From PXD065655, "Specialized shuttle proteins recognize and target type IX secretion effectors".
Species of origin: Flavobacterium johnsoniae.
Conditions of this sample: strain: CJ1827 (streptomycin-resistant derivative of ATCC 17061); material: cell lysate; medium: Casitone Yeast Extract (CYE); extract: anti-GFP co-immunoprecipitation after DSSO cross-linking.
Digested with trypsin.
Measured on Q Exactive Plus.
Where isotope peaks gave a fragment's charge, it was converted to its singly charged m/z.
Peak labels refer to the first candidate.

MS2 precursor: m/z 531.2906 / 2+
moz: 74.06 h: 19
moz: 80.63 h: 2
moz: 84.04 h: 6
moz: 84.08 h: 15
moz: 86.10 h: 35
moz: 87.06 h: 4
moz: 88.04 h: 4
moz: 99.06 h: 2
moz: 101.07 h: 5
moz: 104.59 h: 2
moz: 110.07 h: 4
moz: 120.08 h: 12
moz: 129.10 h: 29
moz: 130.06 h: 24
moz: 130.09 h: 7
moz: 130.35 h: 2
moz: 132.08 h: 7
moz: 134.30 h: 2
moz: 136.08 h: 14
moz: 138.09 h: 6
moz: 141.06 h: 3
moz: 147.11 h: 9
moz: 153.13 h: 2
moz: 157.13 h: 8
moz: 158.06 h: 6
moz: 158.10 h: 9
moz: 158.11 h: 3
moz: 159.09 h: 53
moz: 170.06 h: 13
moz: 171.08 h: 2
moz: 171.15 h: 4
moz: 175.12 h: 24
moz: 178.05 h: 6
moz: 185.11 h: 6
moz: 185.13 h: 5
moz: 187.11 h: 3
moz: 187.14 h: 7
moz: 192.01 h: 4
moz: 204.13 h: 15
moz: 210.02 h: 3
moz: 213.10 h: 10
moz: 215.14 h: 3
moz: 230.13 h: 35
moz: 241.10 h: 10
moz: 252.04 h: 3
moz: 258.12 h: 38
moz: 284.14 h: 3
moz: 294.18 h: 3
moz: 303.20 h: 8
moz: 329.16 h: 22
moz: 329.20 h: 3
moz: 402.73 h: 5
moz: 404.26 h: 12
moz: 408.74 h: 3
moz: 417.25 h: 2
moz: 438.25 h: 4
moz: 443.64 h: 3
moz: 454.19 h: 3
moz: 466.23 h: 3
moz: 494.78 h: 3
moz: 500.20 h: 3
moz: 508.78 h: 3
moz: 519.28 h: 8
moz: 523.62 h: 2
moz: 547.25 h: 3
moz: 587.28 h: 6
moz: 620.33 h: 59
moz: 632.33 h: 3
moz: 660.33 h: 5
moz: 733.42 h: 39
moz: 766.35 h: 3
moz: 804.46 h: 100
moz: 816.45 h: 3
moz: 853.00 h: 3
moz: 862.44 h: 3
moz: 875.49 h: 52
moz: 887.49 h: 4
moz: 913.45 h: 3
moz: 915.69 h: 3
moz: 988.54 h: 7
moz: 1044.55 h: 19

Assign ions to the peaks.
175.12: y1 +R, 404.26: y3 +TK, 519.28: y4 +D, 620.33: y5 +T, 733.42: y6 +I, 804.46: y7 +A, 402.73: y7^2+, 875.49: y8 +A, 438.25: y8^2+, 258.12: b2 +WA, 329.16: b3 +A, 230.13: a2, 157.13: AI-28 internal, 185.13: AI internal, 187.14: IT-28 internal, 215.14: IT internal, 74.06: imm. T, 84.08: imm. K-17, 86.10: imm. L/I, 88.04: imm. D, 159.09: imm. W

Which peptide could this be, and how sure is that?
1. WAAITDTKR - 99%

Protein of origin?
beta-N-acetylhexosaminidase (BKM63_23295, A0A1J7CJG8), residues 430 to 438; it is shared, with other genes numbering 1.

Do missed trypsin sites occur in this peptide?
The chain stayed uncut after K8, which makes 1.